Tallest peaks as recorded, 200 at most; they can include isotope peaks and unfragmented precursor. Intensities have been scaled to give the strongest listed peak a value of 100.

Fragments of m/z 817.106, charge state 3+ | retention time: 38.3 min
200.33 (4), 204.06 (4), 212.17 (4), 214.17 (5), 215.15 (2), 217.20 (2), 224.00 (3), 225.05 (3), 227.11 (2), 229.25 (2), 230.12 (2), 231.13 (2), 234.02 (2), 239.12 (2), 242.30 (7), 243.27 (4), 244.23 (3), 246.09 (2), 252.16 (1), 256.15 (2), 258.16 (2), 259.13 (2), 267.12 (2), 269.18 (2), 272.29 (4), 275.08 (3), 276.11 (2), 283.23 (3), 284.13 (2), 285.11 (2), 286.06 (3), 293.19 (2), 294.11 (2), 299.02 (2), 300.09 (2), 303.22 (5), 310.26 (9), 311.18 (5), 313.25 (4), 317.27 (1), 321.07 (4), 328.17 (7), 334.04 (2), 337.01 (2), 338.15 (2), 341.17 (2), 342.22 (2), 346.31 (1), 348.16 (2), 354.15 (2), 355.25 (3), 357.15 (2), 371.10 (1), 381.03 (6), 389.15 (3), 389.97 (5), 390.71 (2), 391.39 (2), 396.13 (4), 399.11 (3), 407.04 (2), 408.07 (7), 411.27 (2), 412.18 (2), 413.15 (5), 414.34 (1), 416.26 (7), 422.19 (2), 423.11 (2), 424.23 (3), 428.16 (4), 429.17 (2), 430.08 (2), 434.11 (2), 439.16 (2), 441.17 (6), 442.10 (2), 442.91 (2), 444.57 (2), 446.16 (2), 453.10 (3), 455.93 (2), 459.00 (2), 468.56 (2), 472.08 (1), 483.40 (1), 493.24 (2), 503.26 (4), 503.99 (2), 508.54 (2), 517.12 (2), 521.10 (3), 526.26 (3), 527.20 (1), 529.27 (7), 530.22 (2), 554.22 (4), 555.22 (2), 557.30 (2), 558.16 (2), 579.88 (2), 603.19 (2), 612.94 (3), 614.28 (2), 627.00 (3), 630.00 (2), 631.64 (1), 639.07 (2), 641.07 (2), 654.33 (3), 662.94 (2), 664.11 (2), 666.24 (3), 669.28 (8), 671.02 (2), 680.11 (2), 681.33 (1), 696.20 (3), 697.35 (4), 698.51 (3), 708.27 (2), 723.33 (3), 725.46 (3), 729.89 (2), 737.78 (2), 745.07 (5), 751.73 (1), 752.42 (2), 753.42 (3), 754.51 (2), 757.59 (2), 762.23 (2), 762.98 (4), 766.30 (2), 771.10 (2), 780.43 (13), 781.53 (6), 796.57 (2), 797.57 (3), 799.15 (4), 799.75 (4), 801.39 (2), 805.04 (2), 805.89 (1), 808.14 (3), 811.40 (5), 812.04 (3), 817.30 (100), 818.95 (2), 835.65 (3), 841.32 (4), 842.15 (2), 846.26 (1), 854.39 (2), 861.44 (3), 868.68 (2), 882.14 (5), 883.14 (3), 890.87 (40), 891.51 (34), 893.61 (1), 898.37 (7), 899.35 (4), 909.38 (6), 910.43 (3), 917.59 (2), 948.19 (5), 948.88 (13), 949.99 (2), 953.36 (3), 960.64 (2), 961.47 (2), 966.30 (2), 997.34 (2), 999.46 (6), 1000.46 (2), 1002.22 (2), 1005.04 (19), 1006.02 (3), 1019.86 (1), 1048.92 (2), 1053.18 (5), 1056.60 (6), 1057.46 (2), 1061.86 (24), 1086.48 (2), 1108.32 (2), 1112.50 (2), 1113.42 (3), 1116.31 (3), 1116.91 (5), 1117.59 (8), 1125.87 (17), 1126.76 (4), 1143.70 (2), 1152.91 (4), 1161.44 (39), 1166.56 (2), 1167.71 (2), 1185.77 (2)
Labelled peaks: 246.09 [y2 +AR], 303.22 [y3 +G], 416.26 [y4 +L], 529.27 [y5 +I], 723.33 [y7 +GH], 780.43 [y8 +G], 909.38 [y9 +E], 1056.60 [y10 +F], 396.13 [y11^3 +E], 841.32 [y15^2], 890.87 [y16^2 +V], 948.88 [y17^2 +D], 1005.04 [y18^2 +I], 1061.86 [y19^2 +L], 1125.87 [y20^2 +Q], 1161.44 [y21^2 +A], 328.17 [b3 +KAQ], 441.17 [b4 +L], 554.22 [b5 +I], 669.28 [b6 +D], 697.35 [b12^2], 286.06 [y3-17], 424.23 [b4-17], 811.40 [prec-18^3], 442.10 [b4+i], 530.22 [y5+i], 555.22 [b5+i], 781.53 [y8+i], 910.43 [y9+i], 1057.46 [y10+i]
Suggested sequence: KAQLIDVREPNEFEGGHILGAR
Confidence: very strong
Modifications: none
Elemental formula: C107H173N33O33
Monoisotopic mass: 2448.2874 Da
Bond coverage: 16 of 21
From protein: Uncharacterized protein YqhL (yqhL, P54510)
Residues: 42-63
Order taken from the database: R8-N11, G16-H17, A21-R22

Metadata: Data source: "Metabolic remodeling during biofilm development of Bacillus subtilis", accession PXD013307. The sample under study is from Bacillus subtilis subsp. subtilis NCIB 3610 = ATCC 6051 = DSM 10. Experimental condition: strain: NCIB 3610; material: pellicle biofilm cells; time: 32 h. For digestion, trypsin was used. The experiment used HCD for fragmentation. Fragment masses are of low resolution, good to about 0.5 m/z.